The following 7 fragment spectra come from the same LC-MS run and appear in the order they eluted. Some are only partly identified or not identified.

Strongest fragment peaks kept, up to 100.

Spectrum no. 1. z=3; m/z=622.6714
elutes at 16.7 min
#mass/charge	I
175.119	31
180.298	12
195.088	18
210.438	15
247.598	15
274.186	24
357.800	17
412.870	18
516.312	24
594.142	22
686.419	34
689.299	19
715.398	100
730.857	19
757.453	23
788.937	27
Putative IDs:
- KC(+57.02)FPAVHKPRPSGEVR via the M+1 peak	probable
Backbone bonds with an ion: 4 of 15 | Precursor neutral mass: 1864.992 Da (M+1 peak)
Marked peaks: y1 = 175.119 | y2 = 274.186 | y13++ = 715.398 | y14++ = 788.937

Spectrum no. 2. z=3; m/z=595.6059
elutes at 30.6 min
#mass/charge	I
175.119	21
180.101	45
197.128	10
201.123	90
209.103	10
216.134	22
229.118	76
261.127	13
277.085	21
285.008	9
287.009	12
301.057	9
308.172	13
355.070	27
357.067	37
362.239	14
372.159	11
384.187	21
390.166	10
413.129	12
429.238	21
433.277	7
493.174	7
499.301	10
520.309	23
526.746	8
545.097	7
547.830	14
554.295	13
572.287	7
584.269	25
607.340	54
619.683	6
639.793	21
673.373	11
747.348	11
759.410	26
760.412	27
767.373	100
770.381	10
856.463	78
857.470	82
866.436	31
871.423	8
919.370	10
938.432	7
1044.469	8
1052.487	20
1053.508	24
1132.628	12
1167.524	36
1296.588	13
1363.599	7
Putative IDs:
- VELM(+15.99)EN(+0.98)GEVC(+57.02)SSASKK	confident
Backbone bonds with an ion: 10 of 15 | Precursor neutral mass: 1783.796 Da
Marked peaks: y3 = 362.239 | y4 = 433.277 | y5 = 520.309 | y6 = 607.340 | y7 = 767.373 | y7++ = 384.187 | y8 = 866.436 | y10 = 1052.487 | y10++ = 526.746 | y11 = 1167.524 | y11++ = 584.269 | y12 = 1296.588 | b2 = 229.118 | b8 = 919.370 | y12-H2O++ = 639.793 | a2 = 201.123 | SK internal = 216.134 | LM(+15.99) internal = 261.127 | M(+15.99)E internal = 277.085 | ELM(+15.99)-H2O internal = 372.159 | ELM(+15.99) internal = 390.166

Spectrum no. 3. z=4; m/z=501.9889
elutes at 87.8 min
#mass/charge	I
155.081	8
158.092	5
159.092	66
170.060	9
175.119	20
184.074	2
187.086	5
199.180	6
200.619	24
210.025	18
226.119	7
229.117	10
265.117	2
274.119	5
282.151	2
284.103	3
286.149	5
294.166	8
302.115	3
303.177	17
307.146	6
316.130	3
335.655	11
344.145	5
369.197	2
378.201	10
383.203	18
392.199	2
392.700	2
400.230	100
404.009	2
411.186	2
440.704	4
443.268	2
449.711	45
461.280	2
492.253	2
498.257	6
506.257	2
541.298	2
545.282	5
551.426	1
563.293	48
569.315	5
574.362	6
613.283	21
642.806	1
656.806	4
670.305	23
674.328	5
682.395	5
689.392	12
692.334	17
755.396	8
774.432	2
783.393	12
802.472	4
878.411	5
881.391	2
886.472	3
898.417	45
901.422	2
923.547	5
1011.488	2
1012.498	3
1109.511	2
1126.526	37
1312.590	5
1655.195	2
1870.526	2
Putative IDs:
- RHGFDGLDLDWEYPGAR via the M+1 peak	confident
Backbone bonds with an ion: 13 of 16 | Precursor neutral mass: 2003.926 Da (M+1 peak)
Marked peaks: y1 = 175.119 | y3 = 303.177 | y4 = 400.230 | y4++ = 200.619 | y5 = 563.293 | y5++ = 282.151 | y6 = 692.334 | y7 = 878.411 | b2 = 294.166 | b4 = 498.257 | b5 = 613.283 | b5++ = 307.146 | b6 = 670.305 | b6++ = 335.655 | b7 = 783.393 | b7++ = 392.199 | b8 = 898.417 | b8++ = 449.711 | b9++ = 506.257 | b10 = 1126.526 | b11++ = 656.806 | y1-NH3 = 158.092 | y3-NH3 = 286.149 | y4-NH3 = 383.203 | y6-H2O = 674.328 | b8-NH3 = 881.391 | b8-H2O++ = 440.704 | a7 = 755.396 | PG internal = 155.081 | PGA internal = 226.119 | LD internal = 229.117 | DW-CO internal = 274.119 | DW internal = 302.115 | WE internal = 316.130 | DLD internal = 344.145 | immonium W = 159.092 | b7++ iso1 = 392.700

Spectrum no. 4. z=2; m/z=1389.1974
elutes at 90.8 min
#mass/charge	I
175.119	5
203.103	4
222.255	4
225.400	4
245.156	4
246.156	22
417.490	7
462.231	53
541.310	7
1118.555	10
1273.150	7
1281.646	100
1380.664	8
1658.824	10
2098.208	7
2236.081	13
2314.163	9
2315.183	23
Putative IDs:
- VDAVRPSASYAPGEEVTLSVIGDSEAR via the M+2 peak	possible
Precursor neutral mass: 2776.380 Da (M+2 peak)
Marked peaks: y1 = 175.119 | y2 = 246.156 | y4 = 462.231 | y16 = 1658.824 | b5 = 541.310 | b23 = 2314.163 | b23 iso1 = 2315.183

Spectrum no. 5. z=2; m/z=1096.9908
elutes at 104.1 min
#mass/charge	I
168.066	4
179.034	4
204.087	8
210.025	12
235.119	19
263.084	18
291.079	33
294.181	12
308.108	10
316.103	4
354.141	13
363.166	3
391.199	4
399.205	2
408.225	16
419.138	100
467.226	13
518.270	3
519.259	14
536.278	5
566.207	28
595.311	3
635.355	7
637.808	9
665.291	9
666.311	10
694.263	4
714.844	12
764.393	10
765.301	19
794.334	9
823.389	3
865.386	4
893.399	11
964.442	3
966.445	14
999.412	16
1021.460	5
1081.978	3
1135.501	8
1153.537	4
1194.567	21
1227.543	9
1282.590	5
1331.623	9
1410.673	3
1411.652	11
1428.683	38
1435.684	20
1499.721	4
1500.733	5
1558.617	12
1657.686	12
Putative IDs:
- C(+39.99)FQFQAPHVESDEVQNFK	likely
Precursor neutral mass: 2191.967 Da
Marked peaks: y2 = 294.181 | y3 = 408.225 | y4 = 536.278 | y5 = 635.355 | y6 = 764.393 | y8 = 966.445 | y10 = 1194.567 | y11 = 1331.623 | y11++ = 666.311 | y12 = 1428.683 | y12++ = 714.844 | y13 = 1499.721 | b2 = 291.079 | b3 = 419.138 | b4 = 566.207 | b5 = 694.263 | b6 = 765.301 | b8 = 999.412 | b10 = 1227.543 | b13 = 1558.617 | b14 = 1657.686 | y3-NH3 = 391.199 | y4-H2O = 518.270 | y4-NH3 = 519.259 | y12-H2O = 1410.673 | y12-NH3 = 1411.652 | a2 = 263.084 | PH internal = 235.119 | PHVESD internal = 665.291 | y13 iso1 = 1500.733

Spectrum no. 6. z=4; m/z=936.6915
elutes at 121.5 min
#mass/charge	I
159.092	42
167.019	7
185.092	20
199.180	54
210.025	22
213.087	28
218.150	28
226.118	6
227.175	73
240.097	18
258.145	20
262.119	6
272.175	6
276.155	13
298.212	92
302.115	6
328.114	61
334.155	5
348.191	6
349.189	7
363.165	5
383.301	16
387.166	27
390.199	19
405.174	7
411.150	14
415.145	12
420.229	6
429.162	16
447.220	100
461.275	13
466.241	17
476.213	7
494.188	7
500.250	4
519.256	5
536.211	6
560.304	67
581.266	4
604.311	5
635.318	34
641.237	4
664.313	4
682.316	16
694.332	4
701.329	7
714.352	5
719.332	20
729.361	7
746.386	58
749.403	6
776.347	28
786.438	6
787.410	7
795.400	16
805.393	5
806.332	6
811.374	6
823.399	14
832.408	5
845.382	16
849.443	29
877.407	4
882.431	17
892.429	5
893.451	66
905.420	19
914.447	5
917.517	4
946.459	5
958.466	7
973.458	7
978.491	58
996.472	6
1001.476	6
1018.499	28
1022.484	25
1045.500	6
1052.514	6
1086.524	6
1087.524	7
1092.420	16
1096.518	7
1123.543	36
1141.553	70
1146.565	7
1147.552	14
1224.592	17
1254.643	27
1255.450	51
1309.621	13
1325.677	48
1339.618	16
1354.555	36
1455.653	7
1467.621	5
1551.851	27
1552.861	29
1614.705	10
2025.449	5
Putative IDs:
- VDFNKDWIQYKEGFGYLSPDDTTEFWLGNEK via the M+2 peak	confident
Backbone bonds with an ion: 21 of 30 | Precursor neutral mass: 3742.737 Da (M+2 peak)
Marked peaks: y2 = 276.155 | y3 = 390.199 | y4 = 447.220 | y5 = 560.304 | y6 = 746.386 | y7 = 893.451 | y8 = 1022.484 | y9 = 1123.543 | y10 = 1224.592 | y11 = 1339.618 | y13++ = 776.347 | y24+++ = 946.459 | b4 = 476.213 | b5 = 604.311 | b6 = 719.332 | b7 = 905.420 | b8 = 1018.499 | b9 = 1146.565 | b10 = 1309.621 | b15++ = 914.447 | b16+++ = 664.313 | b17++ = 1052.514 | y2-H2O = 258.145 | y6-NH3 = 729.361 | b6-H2O = 701.329 | b8-NH3 = 1001.476 | b14-NH3++ = 877.407 | b18-NH3++ = 1087.524 | GFG internal = 262.119 | PDD internal = 328.114 | SPDD internal = 415.145 | PDDT internal = 429.162 | immonium W = 159.092

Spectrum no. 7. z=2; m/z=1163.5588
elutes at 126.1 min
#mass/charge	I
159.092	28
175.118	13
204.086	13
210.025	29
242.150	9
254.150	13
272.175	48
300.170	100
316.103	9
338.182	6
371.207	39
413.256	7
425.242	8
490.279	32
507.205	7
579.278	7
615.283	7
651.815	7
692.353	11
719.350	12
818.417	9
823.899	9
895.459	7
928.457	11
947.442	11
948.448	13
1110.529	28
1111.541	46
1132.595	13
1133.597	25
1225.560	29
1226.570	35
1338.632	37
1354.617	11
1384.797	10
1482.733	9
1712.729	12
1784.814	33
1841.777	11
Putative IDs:
- LWLQPTTMQDAGQYIC(+57.02)MLR via the M+1 peak	likely
- LWLQ(+0.98)PTTMQDAGQYIC(+57.02)MLR	unlikely
Either deamidation, or the instrument picked a heavier isotope.
Precursor neutral mass: 2325.103 Da (M+1 peak)
Marked peaks (best match): y1 = 175.118 | y4 = 579.278 | y5 = 692.353 | y9 = 1111.541 | y10 = 1226.570 | y11 = 1354.617 | y15 = 1784.814 | b2 = 300.170 | b3 = 413.256 | a2 = 272.175 | LQ internal = 242.150 | immonium W = 159.092

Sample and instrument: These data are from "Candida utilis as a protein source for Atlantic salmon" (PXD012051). Source species: Salmo salar. Sample conditions: material: blood plasma. The enzyme used for digestion was trypsin. Measured on Q Exactive.